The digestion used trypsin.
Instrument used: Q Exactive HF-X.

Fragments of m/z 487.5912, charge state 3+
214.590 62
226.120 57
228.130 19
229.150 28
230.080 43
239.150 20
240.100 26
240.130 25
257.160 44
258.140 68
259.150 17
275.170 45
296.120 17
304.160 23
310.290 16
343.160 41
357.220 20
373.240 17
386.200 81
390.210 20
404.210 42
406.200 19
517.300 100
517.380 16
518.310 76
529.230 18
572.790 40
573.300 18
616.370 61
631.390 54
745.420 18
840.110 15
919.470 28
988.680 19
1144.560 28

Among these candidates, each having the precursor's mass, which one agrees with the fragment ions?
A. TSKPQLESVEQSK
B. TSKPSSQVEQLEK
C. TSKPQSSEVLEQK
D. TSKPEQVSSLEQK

C. Matching b and y ions: 2 for A, 4 for B, 8 for C and 5 for D.

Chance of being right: 99%
Peak annotations: y4 at 517.300; y3-H2O at 386.200; y2-NH3 at 258.140; y5 at 616.370; PQ internal at 226.120; y2 at 275.170; y2-H2O at 257.160; y3 at 404.210; y10++ at 572.790; y8 at 919.470; y6 at 745.420; y4++ at 259.150